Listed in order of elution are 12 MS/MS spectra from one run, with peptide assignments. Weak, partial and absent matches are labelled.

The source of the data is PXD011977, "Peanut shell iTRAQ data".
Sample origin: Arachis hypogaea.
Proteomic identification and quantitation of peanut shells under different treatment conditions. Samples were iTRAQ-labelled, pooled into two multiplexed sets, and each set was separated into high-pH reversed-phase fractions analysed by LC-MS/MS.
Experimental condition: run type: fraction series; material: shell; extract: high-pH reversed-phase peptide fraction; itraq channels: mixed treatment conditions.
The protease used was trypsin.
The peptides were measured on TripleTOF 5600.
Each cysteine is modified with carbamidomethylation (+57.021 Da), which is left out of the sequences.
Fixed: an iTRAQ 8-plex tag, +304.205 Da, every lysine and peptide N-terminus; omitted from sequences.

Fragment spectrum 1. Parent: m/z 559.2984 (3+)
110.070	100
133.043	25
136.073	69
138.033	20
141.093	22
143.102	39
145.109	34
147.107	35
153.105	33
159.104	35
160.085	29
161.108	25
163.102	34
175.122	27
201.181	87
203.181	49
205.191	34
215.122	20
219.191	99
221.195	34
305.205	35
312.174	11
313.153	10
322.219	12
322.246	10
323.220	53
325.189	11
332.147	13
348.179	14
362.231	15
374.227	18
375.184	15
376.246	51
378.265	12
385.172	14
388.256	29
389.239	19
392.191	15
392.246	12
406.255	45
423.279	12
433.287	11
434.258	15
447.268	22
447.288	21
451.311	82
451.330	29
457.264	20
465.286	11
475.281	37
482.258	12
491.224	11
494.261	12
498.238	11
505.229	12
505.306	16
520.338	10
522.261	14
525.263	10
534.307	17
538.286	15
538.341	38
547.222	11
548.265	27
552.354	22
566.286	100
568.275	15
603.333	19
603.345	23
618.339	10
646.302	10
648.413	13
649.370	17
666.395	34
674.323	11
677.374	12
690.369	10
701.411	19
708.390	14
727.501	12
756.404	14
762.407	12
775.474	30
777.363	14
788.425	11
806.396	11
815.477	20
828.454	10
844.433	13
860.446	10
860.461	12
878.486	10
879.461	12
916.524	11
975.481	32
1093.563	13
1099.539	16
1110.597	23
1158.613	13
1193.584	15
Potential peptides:
- TCPPTNYSK, probability 0.55
Fragment ions: 133.043: immonium C(cam), 136.073: immonium Y, 378.265: a1, 406.255: b1, 451.311: y1, 520.338: y2-18, 538.286: a2, 538.341: y2, 548.265: b2-18, 566.286: b2, 701.411: y3, 975.481: b6, 1093.563: y7-17, 1110.597: y7

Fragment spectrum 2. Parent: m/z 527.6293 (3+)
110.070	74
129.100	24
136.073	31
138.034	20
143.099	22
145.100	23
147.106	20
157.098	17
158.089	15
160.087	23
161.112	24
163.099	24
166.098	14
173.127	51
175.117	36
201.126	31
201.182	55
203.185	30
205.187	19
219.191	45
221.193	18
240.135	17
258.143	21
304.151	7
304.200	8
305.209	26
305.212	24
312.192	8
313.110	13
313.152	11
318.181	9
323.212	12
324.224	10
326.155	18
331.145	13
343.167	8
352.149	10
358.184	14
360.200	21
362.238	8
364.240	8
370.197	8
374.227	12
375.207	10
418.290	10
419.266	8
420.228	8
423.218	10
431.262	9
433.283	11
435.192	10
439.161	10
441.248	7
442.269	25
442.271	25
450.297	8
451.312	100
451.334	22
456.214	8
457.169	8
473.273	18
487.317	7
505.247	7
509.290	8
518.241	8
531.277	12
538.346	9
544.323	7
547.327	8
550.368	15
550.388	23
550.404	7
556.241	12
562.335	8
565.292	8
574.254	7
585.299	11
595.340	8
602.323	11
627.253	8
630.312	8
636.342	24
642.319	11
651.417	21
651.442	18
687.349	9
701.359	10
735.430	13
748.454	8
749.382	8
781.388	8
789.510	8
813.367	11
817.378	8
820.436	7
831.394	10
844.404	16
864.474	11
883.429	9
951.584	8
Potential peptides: no reliable match

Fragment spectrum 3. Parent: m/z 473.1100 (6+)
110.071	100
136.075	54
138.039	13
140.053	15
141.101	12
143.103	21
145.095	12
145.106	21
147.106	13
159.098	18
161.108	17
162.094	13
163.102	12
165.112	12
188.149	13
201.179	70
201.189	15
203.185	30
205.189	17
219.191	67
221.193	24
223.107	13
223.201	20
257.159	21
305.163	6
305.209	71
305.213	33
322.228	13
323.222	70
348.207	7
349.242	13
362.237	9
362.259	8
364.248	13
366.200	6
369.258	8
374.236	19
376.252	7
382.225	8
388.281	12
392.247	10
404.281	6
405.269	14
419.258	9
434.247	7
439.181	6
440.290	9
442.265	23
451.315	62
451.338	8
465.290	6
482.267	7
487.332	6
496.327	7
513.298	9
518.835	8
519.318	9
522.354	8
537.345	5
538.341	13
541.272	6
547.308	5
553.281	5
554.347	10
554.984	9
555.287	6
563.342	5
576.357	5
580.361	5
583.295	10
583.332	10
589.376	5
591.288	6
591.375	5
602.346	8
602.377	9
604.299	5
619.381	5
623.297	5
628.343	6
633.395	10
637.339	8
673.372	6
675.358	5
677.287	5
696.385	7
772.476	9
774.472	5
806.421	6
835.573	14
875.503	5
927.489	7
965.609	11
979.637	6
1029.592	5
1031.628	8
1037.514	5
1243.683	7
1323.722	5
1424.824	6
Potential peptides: not identified

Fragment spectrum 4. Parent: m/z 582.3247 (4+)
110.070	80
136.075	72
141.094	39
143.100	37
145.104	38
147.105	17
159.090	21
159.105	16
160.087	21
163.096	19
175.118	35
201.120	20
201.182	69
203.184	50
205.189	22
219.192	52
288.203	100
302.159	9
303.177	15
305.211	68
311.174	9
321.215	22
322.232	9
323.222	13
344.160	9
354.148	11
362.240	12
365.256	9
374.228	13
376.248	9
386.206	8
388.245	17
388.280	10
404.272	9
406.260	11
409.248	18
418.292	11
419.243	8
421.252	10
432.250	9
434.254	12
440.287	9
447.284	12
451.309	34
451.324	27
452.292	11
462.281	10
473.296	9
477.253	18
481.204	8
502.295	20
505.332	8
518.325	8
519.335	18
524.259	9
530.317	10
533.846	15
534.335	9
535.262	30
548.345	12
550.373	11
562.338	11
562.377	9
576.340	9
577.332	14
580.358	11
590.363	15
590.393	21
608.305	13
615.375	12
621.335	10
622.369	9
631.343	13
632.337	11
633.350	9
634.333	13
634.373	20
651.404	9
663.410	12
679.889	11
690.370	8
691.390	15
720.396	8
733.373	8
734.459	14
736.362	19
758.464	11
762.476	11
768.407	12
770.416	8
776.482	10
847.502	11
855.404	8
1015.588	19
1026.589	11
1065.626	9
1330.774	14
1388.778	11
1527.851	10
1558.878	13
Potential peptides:
- LSGTIHEGIGQLSNLVDLR, probability 0.40
Fragment ions: 110.070: immonium H, 175.118: y1, 288.203: y2, 305.211: intact tag, 386.206: y3-17, 418.292: b1, 502.295: y4, 505.332: b2, 615.375: y5, 663.410: b4, 690.370: b11-18(2+), 758.464: b5-18, 776.482: b5

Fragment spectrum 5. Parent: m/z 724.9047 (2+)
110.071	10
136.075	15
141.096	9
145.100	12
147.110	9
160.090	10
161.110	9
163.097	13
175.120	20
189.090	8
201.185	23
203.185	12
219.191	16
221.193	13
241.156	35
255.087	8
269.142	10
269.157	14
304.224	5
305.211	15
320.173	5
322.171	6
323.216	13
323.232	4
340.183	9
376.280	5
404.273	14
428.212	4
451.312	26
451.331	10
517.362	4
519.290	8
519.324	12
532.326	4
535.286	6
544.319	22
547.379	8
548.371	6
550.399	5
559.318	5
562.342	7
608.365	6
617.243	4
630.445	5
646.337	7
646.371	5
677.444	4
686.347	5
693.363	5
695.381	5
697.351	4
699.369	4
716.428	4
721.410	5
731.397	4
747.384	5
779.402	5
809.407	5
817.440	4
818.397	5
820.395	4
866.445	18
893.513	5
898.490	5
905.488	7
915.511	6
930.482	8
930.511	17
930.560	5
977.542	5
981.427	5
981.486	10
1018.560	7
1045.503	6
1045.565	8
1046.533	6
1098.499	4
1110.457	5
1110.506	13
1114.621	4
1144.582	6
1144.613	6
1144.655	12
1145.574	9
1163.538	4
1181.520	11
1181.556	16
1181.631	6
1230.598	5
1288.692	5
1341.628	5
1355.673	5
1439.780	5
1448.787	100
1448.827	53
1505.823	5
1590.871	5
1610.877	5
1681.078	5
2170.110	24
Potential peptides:
- VDISADLQQR, probability 0.60
Fragment ions: 175.120: y1, 305.211: intact tag, 376.280: a1, 404.273: b1, 544.319: y4, 905.488: b6, 930.511: y8, 1018.560: b7

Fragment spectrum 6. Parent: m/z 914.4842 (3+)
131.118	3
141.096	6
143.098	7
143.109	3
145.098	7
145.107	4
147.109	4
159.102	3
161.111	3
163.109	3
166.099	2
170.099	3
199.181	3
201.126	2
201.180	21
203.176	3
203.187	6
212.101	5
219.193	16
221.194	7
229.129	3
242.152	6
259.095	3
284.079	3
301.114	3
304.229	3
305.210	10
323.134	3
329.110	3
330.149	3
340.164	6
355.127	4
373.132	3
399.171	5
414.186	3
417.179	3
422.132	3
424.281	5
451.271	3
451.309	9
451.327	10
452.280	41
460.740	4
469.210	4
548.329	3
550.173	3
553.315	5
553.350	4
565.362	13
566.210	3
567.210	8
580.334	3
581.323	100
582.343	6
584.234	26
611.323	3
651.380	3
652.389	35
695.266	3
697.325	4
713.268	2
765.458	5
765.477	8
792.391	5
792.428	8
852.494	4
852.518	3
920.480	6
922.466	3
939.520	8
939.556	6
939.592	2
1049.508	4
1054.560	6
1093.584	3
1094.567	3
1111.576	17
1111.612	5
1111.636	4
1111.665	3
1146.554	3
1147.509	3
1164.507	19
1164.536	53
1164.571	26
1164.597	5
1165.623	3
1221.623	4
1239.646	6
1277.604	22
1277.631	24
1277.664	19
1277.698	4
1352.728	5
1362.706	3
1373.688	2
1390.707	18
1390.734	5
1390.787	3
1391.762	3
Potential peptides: no confident match
Seems to contain ions of: FEPNQEDLILQGDSSISNK/3 at m/z 914.82, with 565.362: y2, 581.323: b2, 652.389: y3, 765.477: y4, 920.480: b5, 1239.646: y9, 1277.631: b8, 1352.728: y10, 1390.707: b9

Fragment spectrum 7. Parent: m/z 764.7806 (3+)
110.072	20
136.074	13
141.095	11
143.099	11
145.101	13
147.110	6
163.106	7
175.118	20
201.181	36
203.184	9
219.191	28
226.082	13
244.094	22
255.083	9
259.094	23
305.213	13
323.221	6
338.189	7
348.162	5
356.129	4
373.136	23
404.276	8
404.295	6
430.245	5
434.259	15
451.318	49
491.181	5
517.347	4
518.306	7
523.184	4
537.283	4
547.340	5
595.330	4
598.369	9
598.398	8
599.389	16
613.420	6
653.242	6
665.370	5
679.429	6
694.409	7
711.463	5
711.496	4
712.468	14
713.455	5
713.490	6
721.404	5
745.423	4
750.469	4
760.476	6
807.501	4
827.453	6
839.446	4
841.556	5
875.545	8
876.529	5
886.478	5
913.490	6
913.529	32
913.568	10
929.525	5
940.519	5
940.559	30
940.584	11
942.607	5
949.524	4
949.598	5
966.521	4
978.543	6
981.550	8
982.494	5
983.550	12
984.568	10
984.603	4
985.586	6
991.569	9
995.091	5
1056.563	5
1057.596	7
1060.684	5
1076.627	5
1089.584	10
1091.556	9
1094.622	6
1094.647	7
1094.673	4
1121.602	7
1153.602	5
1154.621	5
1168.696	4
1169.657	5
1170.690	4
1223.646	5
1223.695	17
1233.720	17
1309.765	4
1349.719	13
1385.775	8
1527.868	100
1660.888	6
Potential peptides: unknown

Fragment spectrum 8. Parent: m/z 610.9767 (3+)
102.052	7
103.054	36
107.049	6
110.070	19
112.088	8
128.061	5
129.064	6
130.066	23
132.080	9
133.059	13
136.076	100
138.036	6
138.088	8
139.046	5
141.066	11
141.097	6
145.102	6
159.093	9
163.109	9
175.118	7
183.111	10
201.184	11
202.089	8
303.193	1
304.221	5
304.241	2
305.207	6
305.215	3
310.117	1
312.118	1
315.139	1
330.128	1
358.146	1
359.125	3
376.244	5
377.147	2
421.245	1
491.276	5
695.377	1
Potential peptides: unassigned

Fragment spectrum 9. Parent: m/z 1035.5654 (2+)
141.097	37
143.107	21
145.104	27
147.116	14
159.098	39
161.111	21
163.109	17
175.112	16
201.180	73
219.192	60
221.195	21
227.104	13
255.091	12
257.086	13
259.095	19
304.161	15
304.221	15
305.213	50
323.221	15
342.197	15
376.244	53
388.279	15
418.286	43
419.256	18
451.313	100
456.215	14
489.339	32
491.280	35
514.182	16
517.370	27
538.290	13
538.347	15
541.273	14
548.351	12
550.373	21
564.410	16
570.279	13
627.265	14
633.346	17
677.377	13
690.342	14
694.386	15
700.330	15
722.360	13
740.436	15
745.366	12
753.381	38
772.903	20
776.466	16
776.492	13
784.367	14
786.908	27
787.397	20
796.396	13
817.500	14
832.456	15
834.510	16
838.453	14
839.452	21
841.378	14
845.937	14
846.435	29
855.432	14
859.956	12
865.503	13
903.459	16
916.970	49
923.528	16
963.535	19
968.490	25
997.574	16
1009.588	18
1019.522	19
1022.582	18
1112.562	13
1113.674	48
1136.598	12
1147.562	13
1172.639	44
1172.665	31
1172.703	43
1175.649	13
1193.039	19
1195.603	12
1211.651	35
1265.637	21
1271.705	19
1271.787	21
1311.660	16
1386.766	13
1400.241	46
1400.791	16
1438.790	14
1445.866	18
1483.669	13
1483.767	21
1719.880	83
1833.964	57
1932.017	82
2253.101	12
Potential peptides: none found

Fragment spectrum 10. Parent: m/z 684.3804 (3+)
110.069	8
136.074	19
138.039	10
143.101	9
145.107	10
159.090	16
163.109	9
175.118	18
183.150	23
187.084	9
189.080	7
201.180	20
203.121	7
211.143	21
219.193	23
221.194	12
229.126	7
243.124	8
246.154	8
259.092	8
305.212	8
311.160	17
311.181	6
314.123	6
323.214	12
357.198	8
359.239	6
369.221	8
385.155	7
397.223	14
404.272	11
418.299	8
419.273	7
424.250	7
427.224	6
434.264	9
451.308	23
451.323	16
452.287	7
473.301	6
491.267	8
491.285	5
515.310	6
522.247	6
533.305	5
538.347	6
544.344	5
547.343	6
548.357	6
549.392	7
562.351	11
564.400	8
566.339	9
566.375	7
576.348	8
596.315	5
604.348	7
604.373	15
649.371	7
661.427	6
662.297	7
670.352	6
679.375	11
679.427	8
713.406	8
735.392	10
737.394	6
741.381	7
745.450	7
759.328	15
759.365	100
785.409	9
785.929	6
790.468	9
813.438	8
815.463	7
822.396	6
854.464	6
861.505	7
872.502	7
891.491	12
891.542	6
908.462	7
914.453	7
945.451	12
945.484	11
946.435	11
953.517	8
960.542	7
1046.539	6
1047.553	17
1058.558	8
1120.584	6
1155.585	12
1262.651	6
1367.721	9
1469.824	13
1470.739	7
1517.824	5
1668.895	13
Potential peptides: unidentified

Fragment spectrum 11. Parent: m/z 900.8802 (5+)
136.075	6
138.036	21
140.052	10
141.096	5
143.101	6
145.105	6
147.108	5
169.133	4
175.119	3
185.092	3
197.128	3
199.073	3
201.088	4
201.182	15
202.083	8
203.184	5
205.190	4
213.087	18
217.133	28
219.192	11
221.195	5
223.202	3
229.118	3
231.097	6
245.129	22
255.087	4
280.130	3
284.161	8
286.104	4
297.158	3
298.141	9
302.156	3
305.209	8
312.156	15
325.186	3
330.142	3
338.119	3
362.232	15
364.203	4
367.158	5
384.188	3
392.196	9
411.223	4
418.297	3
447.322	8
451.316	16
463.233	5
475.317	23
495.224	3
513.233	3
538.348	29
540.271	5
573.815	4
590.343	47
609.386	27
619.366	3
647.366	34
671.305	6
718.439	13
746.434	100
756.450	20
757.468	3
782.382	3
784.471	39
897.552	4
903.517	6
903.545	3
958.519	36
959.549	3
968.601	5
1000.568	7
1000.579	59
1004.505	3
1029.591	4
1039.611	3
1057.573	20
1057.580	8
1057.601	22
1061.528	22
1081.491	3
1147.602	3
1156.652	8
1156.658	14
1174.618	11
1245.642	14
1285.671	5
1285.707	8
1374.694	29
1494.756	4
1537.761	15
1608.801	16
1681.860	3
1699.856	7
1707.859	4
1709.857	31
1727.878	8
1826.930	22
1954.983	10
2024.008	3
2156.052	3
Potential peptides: no reliable match

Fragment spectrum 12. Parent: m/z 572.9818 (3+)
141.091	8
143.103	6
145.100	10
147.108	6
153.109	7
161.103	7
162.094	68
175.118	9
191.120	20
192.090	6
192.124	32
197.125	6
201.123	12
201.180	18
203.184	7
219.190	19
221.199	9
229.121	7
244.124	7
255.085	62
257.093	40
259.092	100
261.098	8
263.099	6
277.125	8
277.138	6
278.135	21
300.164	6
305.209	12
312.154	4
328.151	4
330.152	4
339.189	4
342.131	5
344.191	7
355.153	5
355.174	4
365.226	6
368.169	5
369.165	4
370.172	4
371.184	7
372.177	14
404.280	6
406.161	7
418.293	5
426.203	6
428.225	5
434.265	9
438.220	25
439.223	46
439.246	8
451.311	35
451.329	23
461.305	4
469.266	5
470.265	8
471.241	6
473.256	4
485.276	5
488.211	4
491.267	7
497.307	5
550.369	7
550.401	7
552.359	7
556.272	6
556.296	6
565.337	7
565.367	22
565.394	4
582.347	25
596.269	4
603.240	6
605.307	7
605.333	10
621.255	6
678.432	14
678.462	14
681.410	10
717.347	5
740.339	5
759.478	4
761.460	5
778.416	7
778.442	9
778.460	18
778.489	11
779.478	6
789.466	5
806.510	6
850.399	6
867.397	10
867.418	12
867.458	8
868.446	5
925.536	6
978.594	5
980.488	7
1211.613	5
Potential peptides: unknown